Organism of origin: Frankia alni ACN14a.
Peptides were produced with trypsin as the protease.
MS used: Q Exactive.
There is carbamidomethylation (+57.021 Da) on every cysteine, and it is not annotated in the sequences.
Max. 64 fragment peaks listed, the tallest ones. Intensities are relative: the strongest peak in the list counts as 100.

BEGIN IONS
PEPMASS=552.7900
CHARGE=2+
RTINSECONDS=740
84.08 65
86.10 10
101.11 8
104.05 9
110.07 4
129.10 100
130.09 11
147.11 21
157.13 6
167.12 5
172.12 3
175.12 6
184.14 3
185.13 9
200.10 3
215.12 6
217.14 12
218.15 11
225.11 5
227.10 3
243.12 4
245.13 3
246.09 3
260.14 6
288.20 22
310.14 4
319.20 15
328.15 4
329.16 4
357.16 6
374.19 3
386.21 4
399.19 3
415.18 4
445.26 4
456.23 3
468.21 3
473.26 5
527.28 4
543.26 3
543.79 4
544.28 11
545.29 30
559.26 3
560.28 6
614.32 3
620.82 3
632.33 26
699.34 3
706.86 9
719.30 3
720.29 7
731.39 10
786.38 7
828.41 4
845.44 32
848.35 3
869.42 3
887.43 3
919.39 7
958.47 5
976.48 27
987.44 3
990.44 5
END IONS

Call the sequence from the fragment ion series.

Neutral precursor mass: 1103.565 Da, from m/z 552.7900 at charge 2+.

For the y series, read from the C-terminus and start from water plus a proton (19.018):
y1 147.11: +128.09 = K
y2 218.15: +71.04 = A
y3 319.20: +101.05 = T
y5 545.29: +226.09 = a gap that may be E + P (this step gives no order)
y6 632.33: +87.04 = S
y7 731.39: +99.06 = V
y8 845.44: +114.05 = N
y9 976.48: +131.04 = M
Taking the last y ion from MH+ leaves 128.09 = K

b-ion ladder, read starting at the N-terminus, from a single proton (1.007):
b2 260.14: +259.13 = a gap that may be K + M (this step gives no order)
b3 374.19: +114.05 = N
b4 473.26: +99.07 = V
b5 560.28: +87.02 = S
b7 786.38: +226.10 = a gap that may be E + P (this step gives no order)
b8 887.43: +101.05 = T
b9 958.47: +71.04 = A
MH+ - H2O - last b ion: 128.09 = K

From these steps alone: KMNVS(226.10 Da)TAK.

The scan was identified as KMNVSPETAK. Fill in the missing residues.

- PE: calculated 226.095, observed 226.10
The whole peptide comes to 1103.564 Da, against 1103.565 measured.

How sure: very high
Assignments: 147.11 -> y1; 218.15 -> y2; 319.20 -> y3; 545.29 -> y5; 632.33 -> y6; 731.39 -> y7; 845.44 -> y8; 976.48 -> y9; 260.14 -> b2; 374.19 -> b3; 473.26 -> b4; 560.28 -> b5; 786.38 -> b7; 887.43 -> b8; 958.47 -> b9; 129.10 -> y1-18; 130.09 -> y1-17; 527.28 -> y5-18; 614.32 -> y6-18; 828.41 -> y8-17; 243.12 -> b2-17; 357.16 -> b3-17; 456.23 -> b4-17; 543.26 -> b5-17; 869.42 -> b8-18; 101.11 -> a1; 445.26 -> a4; 543.79 -> p-18^2; 544.28 -> p-17^2; 227.10 -> internal PE; 246.09 -> internal MN; 310.14 -> internal PET-18; 328.15 -> internal PET; 399.19 -> internal PETA; 84.08 -> immonium K-17; 104.05 -> immonium M